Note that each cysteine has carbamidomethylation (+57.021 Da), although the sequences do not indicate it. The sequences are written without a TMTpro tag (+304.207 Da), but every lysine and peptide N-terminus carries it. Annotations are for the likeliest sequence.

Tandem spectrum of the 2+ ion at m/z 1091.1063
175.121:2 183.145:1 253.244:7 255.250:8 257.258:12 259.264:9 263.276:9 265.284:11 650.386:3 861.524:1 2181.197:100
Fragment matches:
* 175.121 = y1 +R
* 650.386 = b3 +ITM
* 2181.197 = p
Top hit: ITMPIAFNEPLSFLQR
Conf.: tentative, 60%
Lower-ranked matches: nothing close

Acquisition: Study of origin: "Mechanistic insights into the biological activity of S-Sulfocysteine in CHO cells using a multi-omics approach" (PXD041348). The sample was prepared from Cricetulus griseus. Experimental condition: run type: fraction series; strain: CHO-K1 GS; material: cells; extract: tryptic peptides, high pH reversed-phase fraction; fraction: fraction 4. Proteolytic enzyme: trypsin. Instrument: timsTOF Pro.